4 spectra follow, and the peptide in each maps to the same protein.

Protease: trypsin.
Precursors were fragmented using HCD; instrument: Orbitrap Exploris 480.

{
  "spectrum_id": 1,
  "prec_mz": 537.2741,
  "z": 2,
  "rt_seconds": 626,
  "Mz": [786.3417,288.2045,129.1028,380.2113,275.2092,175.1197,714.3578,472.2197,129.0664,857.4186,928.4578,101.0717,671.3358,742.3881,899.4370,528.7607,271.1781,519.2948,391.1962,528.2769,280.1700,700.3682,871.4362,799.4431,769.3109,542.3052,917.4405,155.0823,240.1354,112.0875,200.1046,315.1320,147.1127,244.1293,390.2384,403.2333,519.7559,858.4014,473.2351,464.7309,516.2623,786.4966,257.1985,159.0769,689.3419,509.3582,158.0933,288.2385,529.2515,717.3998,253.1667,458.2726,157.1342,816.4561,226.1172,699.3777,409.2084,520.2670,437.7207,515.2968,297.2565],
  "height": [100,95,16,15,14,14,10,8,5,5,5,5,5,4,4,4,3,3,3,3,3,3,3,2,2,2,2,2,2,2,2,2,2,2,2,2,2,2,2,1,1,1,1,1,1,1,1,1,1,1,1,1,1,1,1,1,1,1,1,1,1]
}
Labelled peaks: 175.1197 is y1; 288.2045 is y2; 403.2333 is y3; 380.2113 is y6(2+); 437.7207 is y7(2+); 129.0664 is b2; 200.1046 is b3; 315.1320 is b4; 786.3417 is b8; 158.0933 is y1-NH3; 271.1781 is y2-NH3; 542.3052 is y4-NH3; 742.3881 is y6-NH3; 857.4186 is y7-NH3; 928.4578 is y8-NH3; 464.7309 is y8-NH3(2+); 769.3109 is b8-NH3; 101.0717 is a2; 528.7607 is precursor-NH3(2+); 472.2197 is int. DAER; 112.0875 is immonium R-NH3
Assignment: GAADAERDIR, high

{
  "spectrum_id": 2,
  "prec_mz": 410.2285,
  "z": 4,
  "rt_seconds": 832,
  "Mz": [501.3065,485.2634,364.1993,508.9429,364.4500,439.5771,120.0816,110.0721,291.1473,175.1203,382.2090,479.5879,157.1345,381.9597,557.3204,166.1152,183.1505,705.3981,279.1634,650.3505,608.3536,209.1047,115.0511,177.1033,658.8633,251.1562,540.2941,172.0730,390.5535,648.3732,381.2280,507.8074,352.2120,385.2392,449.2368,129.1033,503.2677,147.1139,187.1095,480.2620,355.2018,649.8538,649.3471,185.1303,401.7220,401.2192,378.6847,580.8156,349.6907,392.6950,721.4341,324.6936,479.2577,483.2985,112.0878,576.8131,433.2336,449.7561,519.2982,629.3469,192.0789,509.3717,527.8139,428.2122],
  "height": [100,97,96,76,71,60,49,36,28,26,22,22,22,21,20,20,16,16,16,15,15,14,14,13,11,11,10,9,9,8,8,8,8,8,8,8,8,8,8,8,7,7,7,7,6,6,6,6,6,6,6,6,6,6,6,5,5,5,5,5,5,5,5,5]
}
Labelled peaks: 175.1203 is y1; 166.1152 is y2(2+); 557.3204 is y4; 279.1634 is y4(2+); 385.2392 is y6(2+); 527.8139 is y8(2+); 352.2120 is y8(3+); 390.5535 is y9(3+); 658.8633 is y10(2+); 439.5771 is y10(3+); 485.2634 is y11(3+); 364.1993 is y11(4+); 508.9429 is y12(3+); 381.9597 is y12(4+); 185.1303 is b2; 540.2941 is y4-NH3; 519.2982 is y8-NH3(2+); 576.8131 is y9-NH3(2+); 649.8538 is y10-H2O(2+); 650.3505 is y10-NH3(2+); 580.8156 is b10-H2O(2+); 157.1345 is a2; 209.1047 is int. AH; 110.0721 is immonium H; 112.0878 is immonium R-NH3; 120.0816 is immonium F; 364.4500 is y11(4+) 13C; 382.2090 is y12(4+) 13C
Assignment: LAHFDREVIPERR, high

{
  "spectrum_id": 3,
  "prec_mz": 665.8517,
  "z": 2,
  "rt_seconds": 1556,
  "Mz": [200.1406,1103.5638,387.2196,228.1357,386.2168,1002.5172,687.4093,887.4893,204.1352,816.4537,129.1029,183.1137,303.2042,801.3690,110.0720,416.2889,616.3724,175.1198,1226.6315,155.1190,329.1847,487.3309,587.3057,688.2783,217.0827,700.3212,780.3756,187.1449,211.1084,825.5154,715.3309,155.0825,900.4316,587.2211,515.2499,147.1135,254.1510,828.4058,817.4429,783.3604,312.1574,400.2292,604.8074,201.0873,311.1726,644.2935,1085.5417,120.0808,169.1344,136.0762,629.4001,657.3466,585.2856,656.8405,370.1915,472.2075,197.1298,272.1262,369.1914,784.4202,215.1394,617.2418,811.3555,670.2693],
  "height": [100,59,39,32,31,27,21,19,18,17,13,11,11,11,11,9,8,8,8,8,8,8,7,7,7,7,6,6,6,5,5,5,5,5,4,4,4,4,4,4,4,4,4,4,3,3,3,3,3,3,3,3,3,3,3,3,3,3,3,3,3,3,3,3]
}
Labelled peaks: 147.1135 is y1; 204.1352 is y2; 303.2042 is y3; 416.2889 is y4; 487.3309 is y5; 616.3724 is y6; 687.4093 is y7; 816.4537 is y8; 887.4893 is y9; 1002.5172 is y10; 1103.5638 is y11; 228.1357 is b2; 329.1847 is b3; 515.2499 is b5; 644.2935 is b6; 715.3309 is b7; 129.1029 is y1-H2O; 211.1084 is b2-NH3; 311.1726 is b3-H2O; 312.1574 is b3-NH3; 200.1406 is a2; 656.8405 is precursor-H2O(2+); 187.1449 is int. LT-CO; 197.1298 is int. LT-H2O; 201.0873 is int. AE; 215.1394 is int. LT; 217.0827 is int. TD; 272.1262 is int. AEA; 657.3466 is precursor-H2O(2+) 13C
Assignment: NLTDAEAEALVGK, high

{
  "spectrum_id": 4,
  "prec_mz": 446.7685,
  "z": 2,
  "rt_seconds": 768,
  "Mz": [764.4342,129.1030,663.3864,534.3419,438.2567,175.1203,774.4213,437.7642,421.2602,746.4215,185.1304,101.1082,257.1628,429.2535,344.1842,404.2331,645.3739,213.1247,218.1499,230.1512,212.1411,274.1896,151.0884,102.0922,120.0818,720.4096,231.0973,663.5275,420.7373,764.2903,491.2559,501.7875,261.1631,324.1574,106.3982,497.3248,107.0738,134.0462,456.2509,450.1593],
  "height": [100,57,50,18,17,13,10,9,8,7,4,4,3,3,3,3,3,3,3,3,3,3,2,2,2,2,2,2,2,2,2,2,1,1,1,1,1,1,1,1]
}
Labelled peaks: 175.1203 is y1; 274.1896 is y2; 421.2602 is y3; 534.3419 is y4; 663.3864 is y5; 764.4342 is y6; 230.1512 is b2; 257.1628 is y2-NH3; 404.2331 is y3-NH3; 645.3739 is y5-H2O; 746.4215 is y6-H2O; 212.1411 is b2-H2O; 213.1247 is b2-NH3; 101.1082 is a1; 437.7642 is precursor-H2O(2+); 438.2567 is precursor-NH3(2+); 231.0973 is int. TE; 261.1631 is int. LF; 344.1842 is int. TEL; 491.2559 is int. TELF; 120.0818 is immonium F
Assignment: KTELFVR, high

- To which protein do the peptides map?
  Catalase (C3Y92_04790, A0A4P6HIF8, Solidesulfovibrio carbinolicus).

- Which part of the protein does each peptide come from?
  LAHFDREVIPERR (39-51), KTELFVR (84-90), GAADAERDIR (99-108), NLTDAEAEALVGK (222-234).

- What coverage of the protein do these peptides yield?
  Coverage 9% (43/484 residues).